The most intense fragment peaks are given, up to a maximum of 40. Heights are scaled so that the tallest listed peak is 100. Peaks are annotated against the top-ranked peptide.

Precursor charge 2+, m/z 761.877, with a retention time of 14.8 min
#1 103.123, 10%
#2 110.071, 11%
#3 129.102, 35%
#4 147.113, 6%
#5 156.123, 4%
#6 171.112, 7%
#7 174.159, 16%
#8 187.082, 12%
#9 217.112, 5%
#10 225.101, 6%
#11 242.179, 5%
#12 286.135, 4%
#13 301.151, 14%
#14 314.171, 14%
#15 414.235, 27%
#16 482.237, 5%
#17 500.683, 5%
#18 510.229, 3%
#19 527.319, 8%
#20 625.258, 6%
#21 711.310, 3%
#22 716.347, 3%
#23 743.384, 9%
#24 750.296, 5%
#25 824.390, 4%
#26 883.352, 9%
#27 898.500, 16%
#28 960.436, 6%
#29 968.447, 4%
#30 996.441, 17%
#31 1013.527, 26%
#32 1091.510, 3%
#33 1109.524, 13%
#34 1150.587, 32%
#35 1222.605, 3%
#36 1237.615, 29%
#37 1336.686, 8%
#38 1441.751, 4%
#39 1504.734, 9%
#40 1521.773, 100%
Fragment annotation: 147.113 [y1+]; 301.151 [y3+]; 414.235 [y4+]; 527.319 [y5+]; 898.500 [y9+]; 1013.527 [y10+]; 1150.587 [y11+]; 1237.615 [y12+]; 1336.686 [y13+]; 510.229 [b5+]; 625.258 [b6+]; 883.352 [b9+]; 996.441 [b10+]; 1109.524 [b11+]; 1222.605 [b12+]; 129.102 [y1-H2O+]; 1091.510 [b11-H2O+]; 482.237 [a5+]; 968.447 [a10+]; 110.071 [imm H]
Possible sequences:
* GEVSHDGSNLIIN(-nh3)GK (0.75)
* another sequence or form (0.25)

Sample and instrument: Digestion was done with trypsin.